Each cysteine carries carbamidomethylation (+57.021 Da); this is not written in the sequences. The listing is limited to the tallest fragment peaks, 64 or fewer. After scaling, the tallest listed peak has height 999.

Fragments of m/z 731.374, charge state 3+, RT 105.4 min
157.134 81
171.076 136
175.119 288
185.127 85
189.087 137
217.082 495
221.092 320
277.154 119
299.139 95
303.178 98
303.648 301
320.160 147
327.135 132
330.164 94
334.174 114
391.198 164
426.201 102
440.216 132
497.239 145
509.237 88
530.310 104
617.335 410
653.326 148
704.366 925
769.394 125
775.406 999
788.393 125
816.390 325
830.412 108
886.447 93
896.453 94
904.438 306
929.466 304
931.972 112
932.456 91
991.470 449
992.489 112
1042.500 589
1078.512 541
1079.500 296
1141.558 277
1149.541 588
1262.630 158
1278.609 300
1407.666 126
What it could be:
  TDIAGLTIEHVTGDYLNGFR (90%)
Chemical formula: C97H150N26O32
Explained intensity: 29%
Bond coverage: 9 of 19
Protein match: Dienelactone hydrolase family protein (IGS65_000375, A0AAX1K3P4)
Neutral mass: 2191.100 Da
Order not fixed by the main ion series: T1-D2, G5-I8, T12-D14, Y15-F19
Annotation:
y1	175.119
a2	189.087
b2	217.082
b3	330.164
b5-18	440.216
b12-18^2+	617.335
y6	769.394
y16^2+	896.453
y17^2+	931.972
y9	1042.500
y10	1141.558
y11	1278.609
y12	1407.666
Probably co-isolated: YGVAVYYIIASSEASSNLQR (3+), giving b2 221.092, y2 303.178, b3 320.160, b4 391.198, b6 653.326, y6 704.366, y7 775.406, b7 816.390, y10 1078.512, y11 1149.541, y12 1262.630

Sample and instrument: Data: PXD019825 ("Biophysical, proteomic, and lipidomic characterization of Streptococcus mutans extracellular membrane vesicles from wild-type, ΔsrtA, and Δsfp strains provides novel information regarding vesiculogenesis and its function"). Sample from Streptococcus mutans serotype C. Sample conditions: material: cytoplasmic membrane; medium: Terleckyj defined medium; genotype: sfp deletion. The digest was prepared with trypsin. Spectrometer: Q Exactive HF.